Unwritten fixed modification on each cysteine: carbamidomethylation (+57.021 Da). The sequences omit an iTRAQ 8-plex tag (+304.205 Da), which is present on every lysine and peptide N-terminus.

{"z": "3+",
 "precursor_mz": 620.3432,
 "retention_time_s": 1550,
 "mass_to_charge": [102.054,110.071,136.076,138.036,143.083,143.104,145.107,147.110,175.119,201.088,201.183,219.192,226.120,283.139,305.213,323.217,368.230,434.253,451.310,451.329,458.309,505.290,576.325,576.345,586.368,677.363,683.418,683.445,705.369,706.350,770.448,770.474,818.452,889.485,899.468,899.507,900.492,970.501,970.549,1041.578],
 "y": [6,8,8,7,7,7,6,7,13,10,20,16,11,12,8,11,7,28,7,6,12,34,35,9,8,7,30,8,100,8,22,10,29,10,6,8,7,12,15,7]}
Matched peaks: 175.12: y1 +R, 458.31: y4 +GIL, 586.37: y5 +Q, 683.42: y6 +P, 770.45: y7 +S, 899.51: y8 +E, 1041.58: y10 +AA, 434.25: b1 +E, 505.29: b2 +A, 576.33: b3 +A, 705.37: b4 +E, 818.45: b5 +L, 889.49: b6 +A, 201.09: int(AE), 226.12: int(PQ), 283.14: int(PQG), 102.05: immonium E, 305.21: cleaved tag
Candidates: {"EAAELAAESPQGILR": "99%"}
Modifications: only the fixed ones; Elemental formula: C73[13C]7H135N22[15N]O27; Intensity explained: 66%; Cleavages seen: 12 of 14; Precursor neutral mass: 1858.008 Da; Residues the ladder does not order: G12-L14

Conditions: Species of origin: Arachis hypogaea. Recorded for this sample: run type: fraction series; material: shell; extract: high-pH reversed-phase peptide fraction; itraq channels: mixed treatment conditions. Protein cleavage by trypsin. Source instrument: TripleTOF 5600.